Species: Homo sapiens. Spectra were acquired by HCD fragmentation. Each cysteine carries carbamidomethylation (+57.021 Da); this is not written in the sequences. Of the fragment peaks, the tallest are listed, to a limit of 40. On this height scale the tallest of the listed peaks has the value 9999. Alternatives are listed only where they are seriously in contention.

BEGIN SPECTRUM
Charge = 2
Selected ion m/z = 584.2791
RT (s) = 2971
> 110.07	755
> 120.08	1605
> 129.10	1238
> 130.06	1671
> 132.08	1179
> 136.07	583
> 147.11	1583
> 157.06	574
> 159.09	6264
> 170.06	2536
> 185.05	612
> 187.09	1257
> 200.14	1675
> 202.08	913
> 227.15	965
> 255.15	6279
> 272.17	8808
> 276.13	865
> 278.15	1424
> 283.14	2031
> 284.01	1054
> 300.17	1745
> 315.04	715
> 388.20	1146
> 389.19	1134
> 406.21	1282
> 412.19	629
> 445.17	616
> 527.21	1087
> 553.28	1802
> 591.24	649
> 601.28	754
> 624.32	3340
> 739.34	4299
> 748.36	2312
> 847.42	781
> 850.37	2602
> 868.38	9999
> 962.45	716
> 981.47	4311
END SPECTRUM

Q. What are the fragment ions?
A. [(147.11, "y1"), (278.15, "y2"), (406.21, "y3"), (553.28, "y4"), (624.32, "y5"), (739.34, "y6"), (868.38, "y7"), (981.47, "y8"), (300.17, "b2"), (129.10, "y1-H2O"), (388.20, "y3-H2O"), (389.19, "y3-NH3"), (850.37, "y7-H2O"), (272.17, "a2"), (276.13, "internal FQ"), (120.08, "imm. F"), (159.09, "imm. W")]

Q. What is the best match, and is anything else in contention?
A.
  WLEDAFQMK, probability 99%